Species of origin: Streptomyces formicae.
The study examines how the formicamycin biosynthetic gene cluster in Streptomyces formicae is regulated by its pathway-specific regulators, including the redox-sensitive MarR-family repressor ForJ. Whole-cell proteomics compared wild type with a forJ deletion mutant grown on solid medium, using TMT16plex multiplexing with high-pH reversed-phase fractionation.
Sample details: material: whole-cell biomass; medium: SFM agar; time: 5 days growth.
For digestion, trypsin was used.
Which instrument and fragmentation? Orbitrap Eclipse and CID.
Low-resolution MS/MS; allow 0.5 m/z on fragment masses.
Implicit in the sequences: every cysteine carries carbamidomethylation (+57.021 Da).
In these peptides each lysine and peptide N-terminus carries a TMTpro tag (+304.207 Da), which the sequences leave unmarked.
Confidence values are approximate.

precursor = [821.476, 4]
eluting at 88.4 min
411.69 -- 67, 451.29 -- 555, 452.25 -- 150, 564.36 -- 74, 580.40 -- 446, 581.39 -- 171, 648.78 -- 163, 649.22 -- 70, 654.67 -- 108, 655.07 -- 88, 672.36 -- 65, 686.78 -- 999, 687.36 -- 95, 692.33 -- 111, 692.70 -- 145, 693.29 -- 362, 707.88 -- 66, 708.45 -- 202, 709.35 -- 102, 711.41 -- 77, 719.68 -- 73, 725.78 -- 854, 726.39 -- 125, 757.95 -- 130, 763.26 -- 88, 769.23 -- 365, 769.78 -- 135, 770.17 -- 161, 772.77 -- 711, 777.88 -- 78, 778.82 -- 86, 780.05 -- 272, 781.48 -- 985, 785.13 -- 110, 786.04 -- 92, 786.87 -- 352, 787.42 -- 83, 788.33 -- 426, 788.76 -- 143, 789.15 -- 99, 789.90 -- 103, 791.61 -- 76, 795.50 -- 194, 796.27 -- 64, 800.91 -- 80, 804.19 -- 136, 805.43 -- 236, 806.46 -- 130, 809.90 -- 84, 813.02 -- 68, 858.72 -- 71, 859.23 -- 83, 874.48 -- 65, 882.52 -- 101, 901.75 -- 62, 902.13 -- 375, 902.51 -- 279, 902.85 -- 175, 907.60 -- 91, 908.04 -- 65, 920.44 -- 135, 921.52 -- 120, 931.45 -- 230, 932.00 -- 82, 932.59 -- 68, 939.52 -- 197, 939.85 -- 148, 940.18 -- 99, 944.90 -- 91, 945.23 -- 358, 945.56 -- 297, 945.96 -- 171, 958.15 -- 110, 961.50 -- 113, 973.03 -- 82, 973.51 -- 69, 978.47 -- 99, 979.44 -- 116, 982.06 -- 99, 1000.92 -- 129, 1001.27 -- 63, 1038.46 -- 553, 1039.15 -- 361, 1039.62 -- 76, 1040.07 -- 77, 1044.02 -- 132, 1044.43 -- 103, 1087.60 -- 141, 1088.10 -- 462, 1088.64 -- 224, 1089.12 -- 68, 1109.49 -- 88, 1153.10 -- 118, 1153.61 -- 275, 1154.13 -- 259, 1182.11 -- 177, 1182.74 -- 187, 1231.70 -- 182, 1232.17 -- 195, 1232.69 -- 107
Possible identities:
1. VLISAPAKDEDITIVMGVNQEK - 0.99
PTMs: only the fixed ones | Molecular formula: C127[13C]21H251N29[15N]6O44S | Intensity explained: 19% | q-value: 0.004 | Protein match: NAD-dependent glyceraldehyde-3-phosphate dehydrogenase (KY5_1871c, A0A291Q5A1) | Measured neutral mass: 3281.875 Da | Order taken from the database: V1-A5, P6-D11, I12-I14, G17-V18
Labelled peaks: y4(2+) 411.69; y1 451.29; y1+i 452.25; y2 580.40; y2+i 581.39; y3 708.45; y3+i 709.35; b5 788.33; b11(2+) 874.48; y6 978.47; b14(2+) 1038.46; b15(2+) 1088.10; y7 1109.49; b16(2+) 1153.10